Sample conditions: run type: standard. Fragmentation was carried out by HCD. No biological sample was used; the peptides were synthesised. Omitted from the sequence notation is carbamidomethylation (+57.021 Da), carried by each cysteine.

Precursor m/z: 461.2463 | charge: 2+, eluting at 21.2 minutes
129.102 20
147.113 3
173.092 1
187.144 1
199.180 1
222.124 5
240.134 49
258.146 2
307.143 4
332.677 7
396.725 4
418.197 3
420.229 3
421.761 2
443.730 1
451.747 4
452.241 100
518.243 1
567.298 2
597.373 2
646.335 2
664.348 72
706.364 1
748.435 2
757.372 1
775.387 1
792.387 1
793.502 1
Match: EKPFLCK (almost certain, 99%)
Molecular formula: C42H68N10O11S; Precursor error: -1.0 ppm; Explained intensity: 90%; Cleavages seen: 6 of 6; Measured neutral mass: 920.478 Da
Peak identities:
129.102 20 y1-18
147.113 3 y1
173.092 1 unknown
187.144 1 unknown
199.180 1 unknown
222.124 5 unknown
240.134 49 b2-18
258.146 2 b2
307.143 4 y2
332.677 7 y5^2
396.725 4 y6^2
418.197 3 unknown
420.229 3 y3
421.761 2 unknown
443.730 1 unknown
451.747 4 unknown
452.241 100 prec-18^2
518.243 1 int PFLC
567.298 2 y4
597.373 2 unknown
646.335 2 unknown
664.348 72 y5
706.364 1 unknown
748.435 2 unknown
757.372 1 b6-18
775.387 1 b6
792.387 1 unknown
793.502 1 unknown